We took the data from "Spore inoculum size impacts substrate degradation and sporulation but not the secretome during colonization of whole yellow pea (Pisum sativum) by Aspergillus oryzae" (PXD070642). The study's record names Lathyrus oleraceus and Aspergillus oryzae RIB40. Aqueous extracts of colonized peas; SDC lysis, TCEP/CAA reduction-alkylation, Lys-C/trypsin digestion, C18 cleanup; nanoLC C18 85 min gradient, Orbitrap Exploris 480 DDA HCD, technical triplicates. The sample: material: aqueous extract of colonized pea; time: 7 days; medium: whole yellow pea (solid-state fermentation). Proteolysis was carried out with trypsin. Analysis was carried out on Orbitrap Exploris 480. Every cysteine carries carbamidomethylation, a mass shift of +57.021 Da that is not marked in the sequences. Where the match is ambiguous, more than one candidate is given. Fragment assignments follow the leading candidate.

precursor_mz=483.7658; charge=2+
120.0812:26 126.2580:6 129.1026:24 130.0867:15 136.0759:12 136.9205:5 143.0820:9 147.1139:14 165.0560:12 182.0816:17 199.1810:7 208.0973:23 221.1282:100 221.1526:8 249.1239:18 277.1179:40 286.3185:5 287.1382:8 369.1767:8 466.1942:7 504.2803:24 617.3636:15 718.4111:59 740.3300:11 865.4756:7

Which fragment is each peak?
120.0812 imm. F, 129.1026 y1-H2O, 130.0867 y1-NH3, 147.1139 y1, 221.1282 a2, 249.1239 b2, 504.2803 y5, 617.3636 y6, 718.4111 y7, 865.4756 y8

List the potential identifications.
1. TFTLSNGVK (99%)